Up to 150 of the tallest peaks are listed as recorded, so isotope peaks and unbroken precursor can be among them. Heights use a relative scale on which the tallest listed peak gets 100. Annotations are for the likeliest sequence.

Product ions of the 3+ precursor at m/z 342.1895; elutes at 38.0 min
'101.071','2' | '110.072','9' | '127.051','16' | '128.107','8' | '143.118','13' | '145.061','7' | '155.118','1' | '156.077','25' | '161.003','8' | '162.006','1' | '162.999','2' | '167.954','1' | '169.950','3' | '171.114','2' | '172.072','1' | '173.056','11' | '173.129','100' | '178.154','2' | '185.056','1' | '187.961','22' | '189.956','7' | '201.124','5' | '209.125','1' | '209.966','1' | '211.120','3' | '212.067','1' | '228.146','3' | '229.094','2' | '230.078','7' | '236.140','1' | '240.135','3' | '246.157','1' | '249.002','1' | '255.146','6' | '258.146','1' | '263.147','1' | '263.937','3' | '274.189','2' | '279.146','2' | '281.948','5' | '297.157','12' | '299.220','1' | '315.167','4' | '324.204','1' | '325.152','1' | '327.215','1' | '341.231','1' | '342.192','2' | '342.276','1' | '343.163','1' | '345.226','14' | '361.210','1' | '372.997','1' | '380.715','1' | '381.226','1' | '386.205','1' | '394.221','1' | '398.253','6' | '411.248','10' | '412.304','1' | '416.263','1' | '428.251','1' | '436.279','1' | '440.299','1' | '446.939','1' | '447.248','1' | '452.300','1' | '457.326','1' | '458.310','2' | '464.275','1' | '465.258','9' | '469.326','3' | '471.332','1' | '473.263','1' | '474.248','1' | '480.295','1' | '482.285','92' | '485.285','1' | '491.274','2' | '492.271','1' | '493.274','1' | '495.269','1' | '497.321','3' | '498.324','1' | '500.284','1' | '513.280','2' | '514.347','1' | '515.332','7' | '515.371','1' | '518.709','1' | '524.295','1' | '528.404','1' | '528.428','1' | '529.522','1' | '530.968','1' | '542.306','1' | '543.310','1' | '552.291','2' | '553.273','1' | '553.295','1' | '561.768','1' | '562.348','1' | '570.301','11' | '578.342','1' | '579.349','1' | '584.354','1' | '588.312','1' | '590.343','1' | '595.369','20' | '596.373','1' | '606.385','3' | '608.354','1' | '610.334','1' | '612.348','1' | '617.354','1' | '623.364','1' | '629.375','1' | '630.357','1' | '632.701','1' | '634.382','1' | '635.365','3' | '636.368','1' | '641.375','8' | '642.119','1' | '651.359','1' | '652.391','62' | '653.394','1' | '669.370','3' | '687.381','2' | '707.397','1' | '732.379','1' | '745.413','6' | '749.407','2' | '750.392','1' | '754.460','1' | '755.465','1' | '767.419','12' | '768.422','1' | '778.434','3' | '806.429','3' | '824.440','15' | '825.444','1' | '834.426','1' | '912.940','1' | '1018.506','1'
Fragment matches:
156.077  y1+
255.146  y2+
411.248  y3+
482.285  y4+
595.369  y5+
652.391  y6+
767.419  y7+
824.440  y8+
201.124  b2+
258.146  b3+
394.221  y3-NH3+
464.275  y4-H2O+
465.258  y4-NH3+
578.342  y5-NH3+
635.365  y6-NH3+
749.407  y7-H2O+
750.392  y7-NH3+
806.429  y8-H2O+
240.135  b3-H2O+
173.129  a2+
342.192  precursor+++
143.118  int. IG-CO
145.061  int. GD-CO
171.114  int. IG
173.056  int. GD
228.146  int. AR
230.078  int. GDG
327.215  int. ARV
341.231  int. IAR
343.163  int. IGDG
398.253  int. GIAR
440.299  int. IARV
110.072  imm(H)
579.349  y5-NH3+ M+1
596.373  y5+ M+1
636.368  y6-NH3+ M+1
653.394  y6+ M+1
768.422  y7+ M+1
825.444  y8+ M+1
Interpretation: SIGDGIARVH (high)
Molecular formula: C43H73N15O14
Mass error: +0.5 ppm
Explained intensity: 67%
Backbone bonds with an ion: 8 of 9
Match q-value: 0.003
Protein match: ATP synthase F(1) complex subunit alpha, mitochondrial (ATP5F1A, P25705)
Residues: 76-85
Residues whose order the peaks leave open: S1-I2

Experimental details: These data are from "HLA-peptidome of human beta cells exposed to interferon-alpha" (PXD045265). The sample was prepared from Homo sapiens. Recorded for this sample: strain: ECN90 beta-cell line; material: pancreatic beta cells; treatment: interferon-alpha; fraction: even HPLC fractions pool. Was there a digestion step? No, the peptides were measured without protease treatment. MS used: Q Exactive HF.